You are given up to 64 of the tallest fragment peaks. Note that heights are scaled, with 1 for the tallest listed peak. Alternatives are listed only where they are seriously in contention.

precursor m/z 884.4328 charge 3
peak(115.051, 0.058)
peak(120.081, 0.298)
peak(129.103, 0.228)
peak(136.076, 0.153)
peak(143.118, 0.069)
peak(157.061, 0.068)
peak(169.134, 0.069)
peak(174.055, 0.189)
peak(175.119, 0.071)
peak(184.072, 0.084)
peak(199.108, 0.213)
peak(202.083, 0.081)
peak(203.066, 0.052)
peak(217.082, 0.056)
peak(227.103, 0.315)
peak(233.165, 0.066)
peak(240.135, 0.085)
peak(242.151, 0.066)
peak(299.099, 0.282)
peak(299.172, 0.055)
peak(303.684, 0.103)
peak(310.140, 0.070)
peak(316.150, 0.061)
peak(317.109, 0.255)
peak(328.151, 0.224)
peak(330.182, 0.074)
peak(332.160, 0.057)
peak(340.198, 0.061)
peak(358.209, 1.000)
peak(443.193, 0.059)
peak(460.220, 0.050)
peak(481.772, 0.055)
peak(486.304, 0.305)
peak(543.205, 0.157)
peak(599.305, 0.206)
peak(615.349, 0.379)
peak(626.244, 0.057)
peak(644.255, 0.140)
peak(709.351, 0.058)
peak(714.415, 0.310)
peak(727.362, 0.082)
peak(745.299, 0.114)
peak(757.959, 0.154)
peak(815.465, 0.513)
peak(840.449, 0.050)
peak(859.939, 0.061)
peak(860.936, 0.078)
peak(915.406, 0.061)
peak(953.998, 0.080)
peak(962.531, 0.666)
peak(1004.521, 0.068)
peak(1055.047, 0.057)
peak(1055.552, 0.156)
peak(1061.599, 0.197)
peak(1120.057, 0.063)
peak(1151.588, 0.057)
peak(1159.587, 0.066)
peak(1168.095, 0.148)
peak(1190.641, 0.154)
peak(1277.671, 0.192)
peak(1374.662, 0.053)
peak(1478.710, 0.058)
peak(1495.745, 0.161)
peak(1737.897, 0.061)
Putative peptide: GGSDPETTGIQIW(diox)SEVFTVEKPGGK
Est. probability: 0.90
Formula: C116H179N29O42
Monoisotopic mass: 2650.2762 Da
Error: +0.1 ppm
Cleavages seen: 17 of 24
Organism: Homo sapiens
Measured neutral mass: 2650.277 Da
Ion assignments:
- 358.21: y4
- 486.30: y5
- 615.35: y6
- 714.42: y7
- 815.47: y8
- 962.53: y9
- 481.77: y9^2
- 1061.60: y10
- 1190.64: y11
- 1277.67: y12
- 1495.75: y13
- 954.00: y17^2
- 1004.52: y18^2
- 1055.05: y19^2
- 1168.10: y21^2
- 115.05: b2
- 202.08: b3
- 317.11: b4
- 543.21: b6
- 644.26: b7
- 745.30: b8
- 915.41: b10
- 129.10: y1-H2O
- 340.20: y4-H2O
- 299.17: y6-H2O^2
- 1478.71: y13-NH3
- 859.94: y15-H2O^2
- 1159.59: y21-NH3^2
- 184.07: b3-H2O
- 299.10: b4-H2O
- 626.24: b7-H2O
- 199.11: int PE-CO
- 203.07: int SD
- 217.08: int SE
- 227.10: int PE
- 242.15: int IQ
- 310.14: int PET-H2O
- 316.15: int SEV
- 328.15: int PET
- 332.16: int IW(diox)
- 460.22: int QIW(diox)
- 599.31: int PETTGI
- 120.08: Imm-F

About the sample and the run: The sample: material: SDS-PAGE gel band of immunoprecipitate; treatment: immunoprecipitation with monoclonal antibody; extract: antibody pull-down, in-gel digest. Digested with trypsin. Fragmentation method: HCD.